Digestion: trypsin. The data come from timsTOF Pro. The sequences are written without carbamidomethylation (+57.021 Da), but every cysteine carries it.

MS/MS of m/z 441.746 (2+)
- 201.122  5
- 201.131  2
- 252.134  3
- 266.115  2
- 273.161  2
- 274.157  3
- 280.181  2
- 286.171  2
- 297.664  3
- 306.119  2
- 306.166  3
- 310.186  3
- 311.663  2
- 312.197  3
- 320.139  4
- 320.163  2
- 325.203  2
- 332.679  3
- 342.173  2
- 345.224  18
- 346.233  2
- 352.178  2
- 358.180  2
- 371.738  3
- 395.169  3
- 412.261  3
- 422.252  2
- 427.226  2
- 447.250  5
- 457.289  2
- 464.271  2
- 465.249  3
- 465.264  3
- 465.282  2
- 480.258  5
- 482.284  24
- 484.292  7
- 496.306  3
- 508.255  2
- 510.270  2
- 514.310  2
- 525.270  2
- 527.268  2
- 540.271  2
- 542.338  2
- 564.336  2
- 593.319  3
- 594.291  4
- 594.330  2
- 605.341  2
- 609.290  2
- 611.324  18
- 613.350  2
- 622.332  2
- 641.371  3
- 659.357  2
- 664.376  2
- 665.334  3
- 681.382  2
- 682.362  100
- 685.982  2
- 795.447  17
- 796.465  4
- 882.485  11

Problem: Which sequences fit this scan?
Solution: {"SIAEHGIR": "99%"}

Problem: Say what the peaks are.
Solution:
201.122 → b2
306.166 → y5^2+
332.679 → y6-H2O^2+
345.224 → y3
395.169 → internal AEHG
464.271 → y4-H2O
482.284 → y4
593.319 → y5-H2O
611.324 → y5
665.334 → y6-NH3
682.362 → y6
795.447 → y7

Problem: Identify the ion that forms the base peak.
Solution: Peak at m/z 682.362, assigned y6: the last 6 residues (AEHGIR), charge 1+.

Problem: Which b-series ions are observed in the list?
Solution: b2.

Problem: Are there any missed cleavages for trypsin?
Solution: No, none.